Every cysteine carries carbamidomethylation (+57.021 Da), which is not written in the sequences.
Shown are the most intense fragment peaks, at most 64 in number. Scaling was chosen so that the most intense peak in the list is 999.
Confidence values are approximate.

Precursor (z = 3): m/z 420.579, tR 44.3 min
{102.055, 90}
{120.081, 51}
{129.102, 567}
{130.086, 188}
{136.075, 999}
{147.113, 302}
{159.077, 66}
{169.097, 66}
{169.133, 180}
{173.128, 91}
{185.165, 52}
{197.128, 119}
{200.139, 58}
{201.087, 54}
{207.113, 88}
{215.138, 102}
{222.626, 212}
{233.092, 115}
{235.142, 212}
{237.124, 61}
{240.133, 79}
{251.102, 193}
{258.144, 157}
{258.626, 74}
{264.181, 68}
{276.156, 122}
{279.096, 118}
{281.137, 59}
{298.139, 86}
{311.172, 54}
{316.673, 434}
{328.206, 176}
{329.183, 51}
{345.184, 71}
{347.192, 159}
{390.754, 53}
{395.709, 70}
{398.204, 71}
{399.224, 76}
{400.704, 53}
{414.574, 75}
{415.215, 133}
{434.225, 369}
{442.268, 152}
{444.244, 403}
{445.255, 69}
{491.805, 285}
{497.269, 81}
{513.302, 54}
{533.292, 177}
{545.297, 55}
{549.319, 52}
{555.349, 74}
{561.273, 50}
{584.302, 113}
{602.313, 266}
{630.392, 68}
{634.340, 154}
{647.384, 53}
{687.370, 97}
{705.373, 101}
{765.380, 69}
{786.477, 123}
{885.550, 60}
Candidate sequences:
1. AKEIIATVSAEK: 0.99
Molecular formula: C55H98N14O19 | Calculated monoisotopic mass: 1258.7133 Da | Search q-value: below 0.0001
Peak assignments:
{102.055, 90} = E immonium
{120.081, 51} = ?
{129.102, 567} = y1-H2O
{130.086, 188} = y1-NH3
{136.075, 999} = ?
{147.113, 302} = y1
{159.077, 66} = ?
{169.097, 66} = ?
{169.133, 180} = ?
{173.128, 91} = ?
{185.165, 52} = ?
{197.128, 119} = ?
{200.139, 58} = b2
{201.087, 54} = ?
{207.113, 88} = ?
{215.138, 102} = ?
{222.626, 212} = ?
{233.092, 115} = ?
{235.142, 212} = ?
{237.124, 61} = ?
{240.133, 79} = ?
{251.102, 193} = ?
{258.144, 157} = y2-H2O
{258.626, 74} = ?
{264.181, 68} = ?
{276.156, 122} = y2
{279.096, 118} = ?
{281.137, 59} = ?
{298.139, 86} = ?
{311.172, 54} = b3-H2O
{316.673, 434} = ?
{328.206, 176} = ?
{329.183, 51} = b3
{345.184, 71} = ?
{347.192, 159} = y3
{390.754, 53} = ?
{395.709, 70} = ?
{398.204, 71} = ?
{399.224, 76} = ?
{400.704, 53} = ?
{414.574, 75} = parent-H2O³⁺
{415.215, 133} = ?
{434.225, 369} = y4
{442.268, 152} = b4
{444.244, 403} = ?
{445.255, 69} = ?
{491.805, 285} = ?
{497.269, 81} = ?
{513.302, 54} = ?
{533.292, 177} = y5
{545.297, 55} = ?
{549.319, 52} = ?
{555.349, 74} = b5
{561.273, 50} = ?
{584.302, 113} = ?
{602.313, 266} = ?
{630.392, 68} = ?
{634.340, 154} = y6
{647.384, 53} = ?
{687.370, 97} = y7-H2O
{705.373, 101} = y7
{765.380, 69} = ?
{786.477, 123} = ?
{885.550, 60} = ?

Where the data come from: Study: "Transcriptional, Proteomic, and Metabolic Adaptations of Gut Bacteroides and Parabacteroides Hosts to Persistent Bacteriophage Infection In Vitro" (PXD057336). Cleavage enzyme: trypsin. Fragmentation was carried out by HCD, with Orbitrap Exploris 480 as the instrument.